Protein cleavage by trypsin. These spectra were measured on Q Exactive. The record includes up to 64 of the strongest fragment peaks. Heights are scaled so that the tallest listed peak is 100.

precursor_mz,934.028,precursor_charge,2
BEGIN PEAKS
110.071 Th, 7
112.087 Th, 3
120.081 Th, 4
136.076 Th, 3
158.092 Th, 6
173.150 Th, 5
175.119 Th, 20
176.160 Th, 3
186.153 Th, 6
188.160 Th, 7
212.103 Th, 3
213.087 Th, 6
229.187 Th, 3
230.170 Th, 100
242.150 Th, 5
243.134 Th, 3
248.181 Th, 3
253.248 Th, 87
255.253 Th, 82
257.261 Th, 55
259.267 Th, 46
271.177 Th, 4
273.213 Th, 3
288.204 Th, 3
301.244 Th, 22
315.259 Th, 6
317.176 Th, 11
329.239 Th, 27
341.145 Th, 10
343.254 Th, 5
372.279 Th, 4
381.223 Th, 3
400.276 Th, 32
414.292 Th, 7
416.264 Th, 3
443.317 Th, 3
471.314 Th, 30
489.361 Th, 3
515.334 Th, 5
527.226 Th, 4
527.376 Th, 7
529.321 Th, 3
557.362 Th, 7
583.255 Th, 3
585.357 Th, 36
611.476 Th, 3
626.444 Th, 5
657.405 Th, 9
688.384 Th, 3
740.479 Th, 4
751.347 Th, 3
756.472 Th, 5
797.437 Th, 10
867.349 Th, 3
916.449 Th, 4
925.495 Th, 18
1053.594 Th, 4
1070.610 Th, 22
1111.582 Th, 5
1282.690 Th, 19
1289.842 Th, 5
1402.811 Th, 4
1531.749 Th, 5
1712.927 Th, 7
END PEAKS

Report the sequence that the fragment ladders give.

The precursor appears at m/z 934.028 with charge 2+; its neutral mass is 1866.041 Da.

y ions read from the C-terminal end; the starting point is water plus a proton (19.018):
y1 175.119: +156.101 = R
y2 288.204: +113.085 = L/I
y3 416.264: +128.060 = Q
y4 515.334: +99.070 = V
y6 657.405: +142.071 = maybe A + A
y7 756.472: +99.067 = V
y9 1070.610: +314.138 = a gap, perhaps Q + W
y11 1282.690: +212.080 = a gap, perhaps D + P
Final y -> MH+: 584.36 = a gap (residues unknown)

The b series is read from the N-terminus and starts from a proton (1.007):
b1 329.239: +328.232 = V with the terminal +229.16
b2 400.276: +71.037 = A
b3 471.314: +71.038 = A
b4 585.357: +114.043 = N
b6 797.437: +212.080 = a gap, perhaps D + P
b7 925.495: +128.058 = Q
b8 1111.582: +186.087 = W

The steps fix (tmt)-VAAN{212.080}QWV{142.071}VQLR, where a mass stands for residues that they leave open. Read L as L or I.

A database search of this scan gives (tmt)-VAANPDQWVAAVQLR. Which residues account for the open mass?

PD weighs 212.080, for the gap of 212.080.
AA weighs 142.074, for the gap of 142.071.
Peptide mass: 1866.031 Da (calculated).

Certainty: 99%
Peaks accounted for: 112.087 immonium R-NH3, 158.092 y_1-NH3, 175.119 y_1, 230.170 whole tag, 242.150 VAA internal, 271.177 y_2-NH3, 288.204 y_2, 301.244 a_1, 329.239 b_1, 341.145 PDQ internal, 372.279 a_2, 400.276 b_2, 416.264 y_3, 443.317 a_3, 471.314 b_3, 515.334 y_4, 527.226 PDQW internal, 557.362 a_4, 585.357 b_4, 657.405 y_6, 756.472 y_7, 797.437 b_6, 925.495 b_7, 1053.594 y_9-NH3, 1070.610 y_9, 1111.582 b_8, 1282.690 y_11